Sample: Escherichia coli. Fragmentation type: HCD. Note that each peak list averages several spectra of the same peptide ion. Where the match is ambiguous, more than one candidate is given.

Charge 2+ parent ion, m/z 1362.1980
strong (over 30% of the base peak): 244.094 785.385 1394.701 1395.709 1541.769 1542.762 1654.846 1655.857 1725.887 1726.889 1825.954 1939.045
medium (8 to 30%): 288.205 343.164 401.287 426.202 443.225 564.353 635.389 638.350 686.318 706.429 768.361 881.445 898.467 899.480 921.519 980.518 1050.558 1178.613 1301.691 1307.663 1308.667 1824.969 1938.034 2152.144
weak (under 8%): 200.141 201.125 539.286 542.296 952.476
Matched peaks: {"288.21": "y2", "401.29": "y3", "564.35": "y4", "635.39": "y5", "706.43": "y6", "921.52": "y8", "1050.56": "y9", "1178.61": "y10", "1307.66": "y11", "1394.70": "y12", "1541.77": "y13", "1654.85": "y14", "1725.89": "y15", "1824.97": "y16", "1938.03": "y17", "2152.14": "y19", "244.09": "b2", "343.16": "b3", "426.20": "b4-H2O", "768.36": "b8-H2O", "881.45": "b9-H2O", "980.52": "b10-H2O", "1655.86": "b16-H2O", "201.13": "internal VT", "1308.67": "y11 isotope", "1395.71": "y12 isotope", "1542.76": "y13 isotope", "1726.89": "y15 isotope", "1825.95": "y16 isotope"}
Leading candidate: NEVTGAN[+0.9840]VLVAIFSEQESQAAYLLR
Probability: 0.85
Close rivals: NEVTGANVLVAIFSEQ[+0.9840]ESQAAYLLR, probability 0.15
Calculated monoisotopic mass: 2722.3814 Da
Bonds covered: 18 of 24
From protein: ATP-dependent Clp protease ATP-binding subunit ClpA (clpA, P0ABH9)